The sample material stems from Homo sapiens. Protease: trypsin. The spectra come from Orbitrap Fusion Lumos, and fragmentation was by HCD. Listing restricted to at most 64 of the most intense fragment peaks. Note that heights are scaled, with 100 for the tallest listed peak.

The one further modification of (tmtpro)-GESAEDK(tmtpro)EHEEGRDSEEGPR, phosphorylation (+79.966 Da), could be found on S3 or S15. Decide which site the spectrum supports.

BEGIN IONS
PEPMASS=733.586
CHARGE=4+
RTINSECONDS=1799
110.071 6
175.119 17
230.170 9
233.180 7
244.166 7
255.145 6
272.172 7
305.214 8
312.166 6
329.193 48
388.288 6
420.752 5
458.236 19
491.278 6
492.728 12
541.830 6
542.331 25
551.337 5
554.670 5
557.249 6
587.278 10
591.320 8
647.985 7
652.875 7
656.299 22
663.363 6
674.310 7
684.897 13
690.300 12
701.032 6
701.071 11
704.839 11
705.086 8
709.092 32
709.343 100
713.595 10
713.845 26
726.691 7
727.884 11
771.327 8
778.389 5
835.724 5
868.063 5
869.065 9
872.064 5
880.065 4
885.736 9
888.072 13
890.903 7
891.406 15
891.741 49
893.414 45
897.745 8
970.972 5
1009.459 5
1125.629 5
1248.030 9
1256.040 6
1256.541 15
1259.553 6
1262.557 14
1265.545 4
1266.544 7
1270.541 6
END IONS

b14^3+ at 726.691, b8^2+ at 727.884 and b6 at 893.414 can be explained by S15 but not by S3. The site turns out to be S15: (tmtpro)-GESAEDK(tmtpro)EHEEGRDS(ph)EEGPR.

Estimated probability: 99%
Assigned peaks:
precursor-H3PO4^4+ M+1: 709.343
y3: 329.193
b6: 893.414
precursor-H3PO4^4+: 709.092
y6-H3PO4: 656.299
y4: 458.236
y1: 175.119
y12-H3PO4^2+: 690.300
y9-H3PO4^2+: 492.728
b8^2+: 727.884
y5: 587.278
y7-H3PO4: 771.327
whole tag: 305.214
y2: 272.172
b14^3+: 726.691
y10-H3PO4^2+: 557.249
y2-NH3: 255.145
imm(H): 110.071
b2: 491.278
b7^2+: 663.363
y3-NH3: 312.166
b5: 778.389
y14-H3PO4^2+: 970.972